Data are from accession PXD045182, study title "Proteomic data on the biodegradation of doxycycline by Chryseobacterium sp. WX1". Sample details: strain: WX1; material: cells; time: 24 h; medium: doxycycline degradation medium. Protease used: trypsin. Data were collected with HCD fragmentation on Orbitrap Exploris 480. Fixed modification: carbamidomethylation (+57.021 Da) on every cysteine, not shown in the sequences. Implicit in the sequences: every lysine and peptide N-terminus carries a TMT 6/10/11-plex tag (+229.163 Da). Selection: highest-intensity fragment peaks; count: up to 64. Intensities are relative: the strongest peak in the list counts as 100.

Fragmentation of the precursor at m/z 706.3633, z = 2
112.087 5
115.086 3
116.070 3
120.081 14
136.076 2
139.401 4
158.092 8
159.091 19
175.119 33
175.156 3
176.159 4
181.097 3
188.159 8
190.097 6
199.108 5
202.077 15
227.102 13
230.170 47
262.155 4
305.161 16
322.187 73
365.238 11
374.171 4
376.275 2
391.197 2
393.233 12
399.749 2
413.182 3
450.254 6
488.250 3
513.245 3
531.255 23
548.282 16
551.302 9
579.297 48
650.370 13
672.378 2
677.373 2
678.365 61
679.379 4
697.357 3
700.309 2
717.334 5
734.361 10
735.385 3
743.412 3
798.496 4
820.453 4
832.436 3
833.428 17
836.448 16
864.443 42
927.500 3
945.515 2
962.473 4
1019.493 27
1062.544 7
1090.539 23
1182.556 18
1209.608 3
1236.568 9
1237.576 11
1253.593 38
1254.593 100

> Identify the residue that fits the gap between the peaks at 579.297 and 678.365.
It works out to 99.068, which fits valine (V) (residue mass 99.068).

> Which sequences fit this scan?
YGEVWPEFR
How sure: high, 99%
Close rivals: n/a

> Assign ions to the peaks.
112.087 → R-NH3 immonium
120.081 → F immonium
136.076 → Y immonium
158.092 → y1-NH3
159.091 → W immonium
175.119 → y1
199.108 → PE-CO internal
227.102 → PE internal
230.170 → whole tag
305.161 → y2-NH3
322.187 → y2
365.238 → a1
374.171 → PEF internal
393.233 → b1
413.182 → WPE internal
450.254 → b2
531.255 → y4-NH3
548.282 → y4
551.302 → a3
579.297 → b3
650.370 → a4
678.365 → b4
697.357 → p-H2O^2+
717.334 → y5-NH3
734.361 → y5
833.428 → y6
836.448 → a5
864.443 → b5
962.473 → y7
1019.493 → y8
1062.544 → a7
1090.539 → b7